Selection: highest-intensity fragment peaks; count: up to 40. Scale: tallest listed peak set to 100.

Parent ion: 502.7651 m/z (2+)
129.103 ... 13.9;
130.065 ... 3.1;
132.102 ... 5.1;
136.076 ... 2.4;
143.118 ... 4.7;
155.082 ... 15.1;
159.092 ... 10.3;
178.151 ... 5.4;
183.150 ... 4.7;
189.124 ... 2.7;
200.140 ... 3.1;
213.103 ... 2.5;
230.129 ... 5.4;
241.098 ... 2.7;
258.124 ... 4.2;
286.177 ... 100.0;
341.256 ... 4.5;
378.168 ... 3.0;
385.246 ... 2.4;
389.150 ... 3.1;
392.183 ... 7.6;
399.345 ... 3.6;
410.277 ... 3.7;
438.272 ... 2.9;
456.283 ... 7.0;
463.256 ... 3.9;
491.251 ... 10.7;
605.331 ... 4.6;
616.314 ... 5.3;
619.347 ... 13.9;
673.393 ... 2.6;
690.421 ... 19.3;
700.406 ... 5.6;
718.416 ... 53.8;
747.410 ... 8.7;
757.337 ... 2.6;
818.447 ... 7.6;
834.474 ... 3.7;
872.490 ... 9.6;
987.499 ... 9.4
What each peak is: 132.10 y1 +L, 747.41 y7, 818.45 y8 +A, 258.12 b2 +WA, 341.26 y3-H2O, 757.34 b7-NH3, 230.13 a2, 159.09 imm. W
Candidate: WADAMAKVL
Estimated confidence: strong
Theoretical neutral mass: 1003.5161 Da
Mass error: -0.4 ppm
Explained intensity: 13%
Bond coverage: 3 of 8

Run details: The sample was prepared from Homo sapiens. Recorded for this sample: strain: ECN90 beta-cell line; material: pancreatic beta cells; treatment: interferon-alpha; fraction: odd HPLC fractions pool. Protease: none. Instrument of acquisition: Q Exactive HF.